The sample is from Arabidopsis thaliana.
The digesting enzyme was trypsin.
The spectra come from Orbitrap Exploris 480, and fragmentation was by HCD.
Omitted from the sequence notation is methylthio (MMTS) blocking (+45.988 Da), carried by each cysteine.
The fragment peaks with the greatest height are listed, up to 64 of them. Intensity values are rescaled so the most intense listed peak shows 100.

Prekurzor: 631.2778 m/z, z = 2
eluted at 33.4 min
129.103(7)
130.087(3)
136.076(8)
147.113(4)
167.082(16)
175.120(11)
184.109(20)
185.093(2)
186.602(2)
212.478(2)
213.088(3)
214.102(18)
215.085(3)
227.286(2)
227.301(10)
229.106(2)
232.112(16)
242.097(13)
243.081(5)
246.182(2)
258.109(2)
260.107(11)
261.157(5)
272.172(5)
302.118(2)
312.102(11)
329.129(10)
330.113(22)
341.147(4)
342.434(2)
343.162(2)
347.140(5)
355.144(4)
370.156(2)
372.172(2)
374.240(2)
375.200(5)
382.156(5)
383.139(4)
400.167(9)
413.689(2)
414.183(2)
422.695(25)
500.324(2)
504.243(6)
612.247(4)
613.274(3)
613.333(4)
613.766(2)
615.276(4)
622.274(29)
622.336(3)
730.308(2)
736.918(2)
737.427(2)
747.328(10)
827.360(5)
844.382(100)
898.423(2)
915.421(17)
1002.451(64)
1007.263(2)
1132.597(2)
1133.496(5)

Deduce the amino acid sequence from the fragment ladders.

Precursor neutral mass is 1260.541 Da (m/z 631.2778, charge state 2+).

y ladder, read from the C-terminal end, beginning with water plus a proton (19.018):
y1 175.120: +156.102 = R
y3 375.200: +200.080 = maybe A + E; order not shown
y4 504.243: +129.043 = E
y6 747.328: +243.085 = maybe D + Q, or E + N, or G + W; order not shown
y7 844.382: +97.054 = P
y8 915.421: +71.039 = A
y9 1002.451: +87.030 = S
y10 1133.496: +131.045 = M
Interval from the last y ion to the full peptide (MH+): 128.05 = Q

From the N-terminus, the b series, with one proton (1.007) as its origin:
b2 260.107: +259.100 = maybe M + Q; order not shown
b3 347.140: +87.033 = S

Sequence with mass gaps: QMSAP[243.085 Da]E[200.080 Da]R.

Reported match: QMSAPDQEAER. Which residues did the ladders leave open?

243.085 = DQ (calculated 243.086)
200.080 = AE (calculated 200.080)
The whole peptide comes to 1260.540 Da, against 1260.541 measured.

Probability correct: 99%
Identified fragments:
y1+	175.120
PD-CO internal	185.093
PD internal	213.088
a2+	232.112
b2-H2O+	242.097
b2-NH3+	243.081
QE internal	258.109
b2+	260.107
b3-H2O+	329.129
b3-NH3+	330.113
PDQ internal	341.147
b3+	347.140
y3+	375.200
b4-H2O+	400.167
y7-H2O++	413.689
y7-NH3++	414.183
y7++	422.695
y4+	504.243
b6-H2O+	612.247
y5-NH3+	615.276
parent-H2O++	622.274
y6-NH3+	730.308
y6+	747.328
y7-NH3+	827.360
y7+	844.382
y8+	915.421
y9+	1002.451
y10+	1133.496